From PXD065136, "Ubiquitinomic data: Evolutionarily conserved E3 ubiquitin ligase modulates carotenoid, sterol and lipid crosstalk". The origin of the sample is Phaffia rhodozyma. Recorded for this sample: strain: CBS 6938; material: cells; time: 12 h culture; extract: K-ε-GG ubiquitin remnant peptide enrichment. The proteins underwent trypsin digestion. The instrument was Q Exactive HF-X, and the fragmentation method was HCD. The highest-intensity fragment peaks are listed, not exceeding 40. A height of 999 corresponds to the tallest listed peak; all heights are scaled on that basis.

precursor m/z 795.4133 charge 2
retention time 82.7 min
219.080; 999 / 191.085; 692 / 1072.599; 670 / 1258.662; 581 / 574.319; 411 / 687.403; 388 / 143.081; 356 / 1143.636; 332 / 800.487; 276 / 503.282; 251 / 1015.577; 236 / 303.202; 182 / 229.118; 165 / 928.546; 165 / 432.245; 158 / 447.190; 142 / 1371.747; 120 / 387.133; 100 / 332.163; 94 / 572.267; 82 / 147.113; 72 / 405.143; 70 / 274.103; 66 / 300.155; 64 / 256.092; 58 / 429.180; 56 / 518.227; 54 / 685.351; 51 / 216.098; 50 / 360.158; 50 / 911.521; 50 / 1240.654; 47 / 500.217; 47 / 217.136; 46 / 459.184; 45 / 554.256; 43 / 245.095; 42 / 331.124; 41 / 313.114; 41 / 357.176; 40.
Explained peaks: 147.113 (y1) | 303.202 (y3) | 432.245 (y4) | 503.282 (y5) | 574.319 (y6) | 687.403 (y7) | 800.487 (y8) | 928.546 (y9) | 1015.577 (y10) | 1072.599 (y11) | 1143.636 (y12) | 1258.662 (y13) | 1371.747 (y14) | 219.080 (b2) | 332.163 (b3) | 447.190 (b4) | 518.227 (b5) | 911.521 (y9-NH3) | 1240.654 (y13-H2O) | 429.180 (b4-H2O) | 500.217 (b5-H2O) | 191.085 (a2) | 143.081 (AA internal) | 216.098 (SQ internal) | 229.118 (ID internal) | 300.155 (IDA internal) | 331.124 (DAGS internal) | 357.176 (IDAG internal) | 360.158 (MID internal)
Peptide call: SMIDAGSQIIAAEGVK (almost certain, 99%)
Elemental formula: C67H116N18O24S
Calculated mass: 1588.8131 Da
Precursor error: -0.6 ppm
Explained intensity: 91%
Bond coverage: 13 of 15
Protein's organism: Phaffia rhodozyma
Measured neutral mass: 1588.812 Da